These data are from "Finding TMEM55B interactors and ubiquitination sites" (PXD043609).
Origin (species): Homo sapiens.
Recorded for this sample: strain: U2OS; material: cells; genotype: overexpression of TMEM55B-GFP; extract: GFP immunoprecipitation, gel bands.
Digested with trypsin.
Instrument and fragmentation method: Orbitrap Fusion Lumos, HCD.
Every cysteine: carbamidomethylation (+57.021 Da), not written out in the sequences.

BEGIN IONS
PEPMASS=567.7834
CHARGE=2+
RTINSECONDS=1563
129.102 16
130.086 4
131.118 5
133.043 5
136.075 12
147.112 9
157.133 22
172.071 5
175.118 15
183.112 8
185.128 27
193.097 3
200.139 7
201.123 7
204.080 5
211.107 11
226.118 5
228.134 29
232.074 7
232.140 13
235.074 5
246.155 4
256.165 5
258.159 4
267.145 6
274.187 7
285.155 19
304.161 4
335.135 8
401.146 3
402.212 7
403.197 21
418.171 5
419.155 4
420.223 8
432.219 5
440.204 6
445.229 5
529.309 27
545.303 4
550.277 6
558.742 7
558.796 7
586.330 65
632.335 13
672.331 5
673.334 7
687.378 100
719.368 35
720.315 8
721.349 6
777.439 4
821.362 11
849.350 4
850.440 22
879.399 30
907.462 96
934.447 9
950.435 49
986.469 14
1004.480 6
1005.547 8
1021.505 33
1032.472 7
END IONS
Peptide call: ALACSSLQER (prob. 99%)
Molecular formula: C45H79N15O17S; Intensity explained: 24%; Source protein: Amyloid beta precursor protein binding family B member 2 (APBB2, Q92870); Residues: 557-566; Protein's organism: Homo sapiens; Order not fixed by the main ion series: A1-L2
Fragment annotation: 133.04: imm(C(cam)), 157.13: a2, 175.12: y1, 185.13: b2, 256.17: b3, 304.16: y2, 432.22: y3, 440.20: y7(2+), 545.30: y4, 632.34: y5, 719.37: y6, 879.40: y7, 950.44: y8